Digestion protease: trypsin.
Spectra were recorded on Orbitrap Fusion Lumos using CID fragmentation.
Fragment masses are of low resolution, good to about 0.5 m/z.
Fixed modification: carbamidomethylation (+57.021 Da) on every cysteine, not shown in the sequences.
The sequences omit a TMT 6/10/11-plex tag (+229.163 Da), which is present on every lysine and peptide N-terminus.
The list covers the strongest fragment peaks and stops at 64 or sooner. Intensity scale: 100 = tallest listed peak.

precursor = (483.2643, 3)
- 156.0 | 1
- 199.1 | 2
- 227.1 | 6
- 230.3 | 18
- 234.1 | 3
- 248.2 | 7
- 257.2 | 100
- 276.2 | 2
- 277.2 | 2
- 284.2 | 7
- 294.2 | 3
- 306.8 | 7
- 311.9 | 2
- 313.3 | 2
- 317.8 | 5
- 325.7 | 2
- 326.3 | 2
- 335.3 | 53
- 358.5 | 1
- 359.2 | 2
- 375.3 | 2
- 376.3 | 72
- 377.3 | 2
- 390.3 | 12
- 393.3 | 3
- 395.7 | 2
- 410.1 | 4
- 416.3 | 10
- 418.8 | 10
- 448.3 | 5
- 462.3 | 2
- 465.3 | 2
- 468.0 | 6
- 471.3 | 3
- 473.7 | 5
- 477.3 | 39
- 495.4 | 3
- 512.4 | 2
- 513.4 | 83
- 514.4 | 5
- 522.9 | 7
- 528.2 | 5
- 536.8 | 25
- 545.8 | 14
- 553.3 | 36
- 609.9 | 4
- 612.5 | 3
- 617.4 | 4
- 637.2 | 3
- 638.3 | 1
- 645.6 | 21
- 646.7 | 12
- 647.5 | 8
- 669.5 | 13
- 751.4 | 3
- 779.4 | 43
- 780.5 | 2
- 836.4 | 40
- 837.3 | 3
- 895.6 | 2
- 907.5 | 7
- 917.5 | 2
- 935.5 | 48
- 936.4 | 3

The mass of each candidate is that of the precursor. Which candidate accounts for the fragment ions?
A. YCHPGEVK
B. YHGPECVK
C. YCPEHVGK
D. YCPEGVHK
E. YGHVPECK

D

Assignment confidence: 99%
Interpreted peaks:
ion	m/z
y2++	257.2
y3++	306.8
y4++	335.3
y1	376.3
y1 isotope	377.3
b4++	390.3
b1	393.3
b5++	418.8
y6++	448.3
precursor-H2O+++	477.3
y2-H2O	495.4
y2	513.4
y2 isotope	514.4
b7++	536.8
b2	553.3
y3	612.5
y4	669.5
b4	779.4
b5	836.4
b5 isotope	837.3
y6	895.6
b6	935.5
b6 isotope	936.4